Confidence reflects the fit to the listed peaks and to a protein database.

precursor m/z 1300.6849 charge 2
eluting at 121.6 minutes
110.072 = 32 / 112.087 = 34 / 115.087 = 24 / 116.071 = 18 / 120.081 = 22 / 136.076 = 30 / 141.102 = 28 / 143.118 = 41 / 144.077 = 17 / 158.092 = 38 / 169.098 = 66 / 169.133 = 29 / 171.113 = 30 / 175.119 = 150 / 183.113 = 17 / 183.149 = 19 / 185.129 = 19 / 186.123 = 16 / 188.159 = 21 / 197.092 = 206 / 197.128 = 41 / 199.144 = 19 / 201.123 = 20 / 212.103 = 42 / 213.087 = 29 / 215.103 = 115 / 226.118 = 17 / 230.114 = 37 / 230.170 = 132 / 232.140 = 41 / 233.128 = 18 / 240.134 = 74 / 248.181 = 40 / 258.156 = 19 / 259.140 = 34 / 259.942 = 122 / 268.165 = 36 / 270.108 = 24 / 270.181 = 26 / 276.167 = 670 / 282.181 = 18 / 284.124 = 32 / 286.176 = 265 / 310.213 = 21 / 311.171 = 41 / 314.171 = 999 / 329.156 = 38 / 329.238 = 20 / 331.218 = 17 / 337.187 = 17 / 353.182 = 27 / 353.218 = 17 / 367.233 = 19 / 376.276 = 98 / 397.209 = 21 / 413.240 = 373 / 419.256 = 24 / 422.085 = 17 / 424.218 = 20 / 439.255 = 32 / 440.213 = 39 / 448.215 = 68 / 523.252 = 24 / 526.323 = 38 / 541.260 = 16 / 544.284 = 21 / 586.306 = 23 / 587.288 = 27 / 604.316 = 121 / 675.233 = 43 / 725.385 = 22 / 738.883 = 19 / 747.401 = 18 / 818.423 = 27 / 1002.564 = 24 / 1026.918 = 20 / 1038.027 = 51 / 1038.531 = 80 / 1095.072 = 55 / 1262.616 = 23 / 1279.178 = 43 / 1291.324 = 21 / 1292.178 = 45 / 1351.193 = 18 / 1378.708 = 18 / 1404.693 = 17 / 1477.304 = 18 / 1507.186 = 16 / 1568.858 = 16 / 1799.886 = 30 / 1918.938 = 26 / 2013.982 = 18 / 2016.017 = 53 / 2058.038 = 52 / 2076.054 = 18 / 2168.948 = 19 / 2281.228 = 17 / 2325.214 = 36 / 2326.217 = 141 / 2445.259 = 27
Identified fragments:
112.087,imm. R-NH3
116.071,a1
120.081,imm. F
141.102,internal-PA-CO
143.118,internal-AV-CO
158.092,y1-NH3
169.098,internal-PA
171.113,internal-AV
175.119,y1
185.129,internal-LA
197.092,b2-H2O
199.144,internal-VV
215.103,b2
240.134,internal-PAA
258.156,y2-H2O
259.140,y2-NH3
270.181,internal-AVV
276.167,y2
282.181,internal-LPA
286.176,a3
310.213,internal-VLP
311.171,internal-PAAA
314.171,b3
329.156,internal-DRG
353.218,internal-LPAA
413.240,b4
440.213,internal-PAAAE
448.215,y4
526.323,b5
541.260,internal-PAAAET
586.306,y5-H2O
587.288,y5-NH3
604.316,y5
818.423,y15++
1038.027,y20++
1038.531,y20++ 13C
1262.616,y11-NH3
1292.178,prec-NH3++
1404.693,y13-NH3
2058.038,y20-NH3
2325.214,b23
Peptide matches:
1) [Acetyl]-TAVVLPAAAETLAALQATFDRGDTR (high, 90%)
Intensity explained: 68%; Precursor neutral mass: 2599.355 Da; Order taken from the database: T1-A2, P6-E10, T11-D20, G22-D23

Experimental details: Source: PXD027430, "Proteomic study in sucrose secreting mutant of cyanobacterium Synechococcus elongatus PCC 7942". Species: Synechococcus elongatus PCC 7942 = FACHB-805. Conditions of this sample: strain: PCC 7942. The peptides result from digestion with trypsin. Instrument for these spectra: Q Exactive HF.